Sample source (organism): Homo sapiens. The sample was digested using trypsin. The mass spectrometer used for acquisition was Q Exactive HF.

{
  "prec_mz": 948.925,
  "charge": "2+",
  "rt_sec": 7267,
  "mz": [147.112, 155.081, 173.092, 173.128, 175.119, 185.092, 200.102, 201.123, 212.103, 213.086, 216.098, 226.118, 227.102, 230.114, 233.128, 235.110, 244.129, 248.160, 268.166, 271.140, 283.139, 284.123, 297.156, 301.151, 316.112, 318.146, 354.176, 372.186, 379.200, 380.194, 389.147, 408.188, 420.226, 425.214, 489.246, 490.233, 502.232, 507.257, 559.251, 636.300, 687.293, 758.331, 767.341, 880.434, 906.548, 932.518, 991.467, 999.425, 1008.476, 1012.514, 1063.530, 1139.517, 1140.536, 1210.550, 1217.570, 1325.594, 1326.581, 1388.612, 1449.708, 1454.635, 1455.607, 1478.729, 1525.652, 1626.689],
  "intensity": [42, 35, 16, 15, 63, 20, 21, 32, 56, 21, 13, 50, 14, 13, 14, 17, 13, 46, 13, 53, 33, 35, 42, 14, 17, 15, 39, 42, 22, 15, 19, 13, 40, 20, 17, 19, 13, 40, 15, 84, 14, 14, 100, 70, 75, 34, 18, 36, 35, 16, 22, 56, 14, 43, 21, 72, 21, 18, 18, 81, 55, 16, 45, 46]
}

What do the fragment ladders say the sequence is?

With a charge of 2+, the precursor at m/z 948.925 amounts to 1895.835 Da as a neutral molecule.

The y ladder begins at 19.018 (water plus a proton) and is read from the C-terminus:
y1 147.112: +128.094 = K
y2 248.160: +101.048 = T
y3 379.200: +131.040 = M
y4 507.257: +128.057 = Q
y5 636.300: +129.043 = E
y6 767.341: +131.041 = M
y7 880.434: +113.093 = L/I
y8 1008.476: +128.042 = Q
y9 1139.517: +131.041 = M
y10 1210.550: +71.033 = A
y11 1325.594: +115.044 = D
y12 1454.635: +129.041 = E
y13 1525.652: +71.017 = A
From: last y ion; to: whole peptide (MH+); difference: 371.19 = an unresolved gap

b ions, from the N-terminus, starting at a proton (1.007):
b? 271.140: +270.133 = tentatively N + R, order unknown
b? 372.186: +101.046 = T
b? 687.293: +315.107 = tentatively E + W, order unknown
b? 758.331: +71.038 = A

Together the steps give [gap 270.133]TAEDAMQLMEQMTK, with each open stretch written as its mass. I and L are not distinguished.

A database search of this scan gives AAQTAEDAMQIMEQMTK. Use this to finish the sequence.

AAQ weighs 270.133, for the gap of 270.133.
Its calculated mass is 1895.843 Da, and the precursor gives 1895.835.

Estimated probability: 99%
Marked peaks:
147.112 y1
248.160 y2
379.200 y3
507.257 y4
636.300 y5
767.341 y6
880.434 y7
1008.476 y8
1139.517 y9
1210.550 y10
1325.594 y11
1454.635 y12
1525.652 y13
271.140 b3
372.186 b4
687.293 b7
758.331 b8
489.246 y4-H2O
490.233 y4-NH3
991.467 y8-NH3
354.176 b4-H2O
425.214 b5-H2O
999.425 b10-H2O
155.081 int. TA-H2O
173.092 int. TA
200.102 int. AQ
212.103 int. QT-H2O
230.114 int. QT
283.139 int. AQT-H2O
301.151 int. AQT
316.112 int. AED
389.147 int. MEQ
502.232 int. QIME